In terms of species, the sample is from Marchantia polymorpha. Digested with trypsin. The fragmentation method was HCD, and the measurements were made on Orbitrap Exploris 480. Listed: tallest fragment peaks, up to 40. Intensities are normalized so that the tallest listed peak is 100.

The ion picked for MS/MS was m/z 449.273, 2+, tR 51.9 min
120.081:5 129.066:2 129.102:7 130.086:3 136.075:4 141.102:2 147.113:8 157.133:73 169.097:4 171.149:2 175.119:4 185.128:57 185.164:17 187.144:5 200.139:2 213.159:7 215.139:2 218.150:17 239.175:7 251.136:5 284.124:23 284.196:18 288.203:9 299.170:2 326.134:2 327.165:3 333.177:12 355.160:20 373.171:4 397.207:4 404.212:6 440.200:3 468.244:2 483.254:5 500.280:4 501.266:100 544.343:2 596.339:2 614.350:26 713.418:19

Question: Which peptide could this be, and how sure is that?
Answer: ALVIPADAK
Match probability: 99%

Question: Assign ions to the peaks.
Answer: 129.102 = y1-H2O | 130.086 = y1-NH3 | 141.102 = PA-CO internal | 147.113 = y1 | 157.133 = a2 | 169.097 = PA internal | 185.128 = b2 | 185.164 = LV-CO internal | 200.139 = y2-H2O | 213.159 = LV internal | 218.150 = y2 | 251.136 = y5++ | 284.124 = PAD internal | 284.196 = b3 | 333.177 = y3 | 355.160 = PADA internal | 397.207 = IPAD internal | 404.212 = y4 | 483.254 = y5-H2O | 501.266 = y5 | 596.339 = y6-H2O | 614.350 = y6 | 713.418 = y7

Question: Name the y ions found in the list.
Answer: y1, y2, y3, y4, y5, y6 and y7.

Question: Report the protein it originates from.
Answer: AMP-dependent synthetase/ligase domain-containing protein (AXG93_333s1060, A0A176VUG2), residues 314 to 322.